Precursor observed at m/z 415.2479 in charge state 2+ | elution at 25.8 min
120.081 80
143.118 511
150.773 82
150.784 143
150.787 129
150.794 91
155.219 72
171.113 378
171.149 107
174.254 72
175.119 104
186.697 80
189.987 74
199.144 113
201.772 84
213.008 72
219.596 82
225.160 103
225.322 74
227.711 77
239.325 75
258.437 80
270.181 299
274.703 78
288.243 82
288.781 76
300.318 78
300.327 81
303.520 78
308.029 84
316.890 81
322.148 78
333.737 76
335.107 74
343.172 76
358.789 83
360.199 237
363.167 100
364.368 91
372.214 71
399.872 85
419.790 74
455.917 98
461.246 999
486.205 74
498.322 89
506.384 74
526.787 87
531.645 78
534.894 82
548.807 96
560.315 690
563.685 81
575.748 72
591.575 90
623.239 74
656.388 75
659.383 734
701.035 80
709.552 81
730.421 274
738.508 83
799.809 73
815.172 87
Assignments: 175.119 [y(1) +R] | 360.199 [y(4) +GGA] | 461.246 [y(5) +T] | 560.315 [y(6) +V] | 659.383 [y(7) +V] | 730.421 [y(8) +A] | 171.113 [b(2) +VA] | 270.181 [b(3) +V] | 343.172 [y(4)-NH3] | 143.118 [a(2)] | 171.149 [internal-VV-CO] | 199.144 [internal-VV]
Proposed sequence: VAVVTGGAR, 0.99
Modifications: none | Formula: C35H64N12O11 | Monoisotopic mass: 828.4818 Da | Mass error: -0.6 ppm | Share of listed intensity explained: 51% | Backbone bonds with an ion: 6 of 8 | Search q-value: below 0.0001 | Protein match: Ketoreductase domain-containing protein (CHLRE_07g315750v5, A8I6B9) | Precursor neutral mass: 828.481 Da | Order not shown by the fragments: G6-A8

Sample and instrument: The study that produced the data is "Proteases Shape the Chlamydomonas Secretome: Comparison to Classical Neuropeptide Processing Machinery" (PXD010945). organism=Chlamydomonas reinhardtii. The sample: material: soluble secretome of mating gametes; extract: SDS-PAGE gel slice, tryptic digest. Proteolysis: trypsin. Source instrument: Orbitrap Fusion.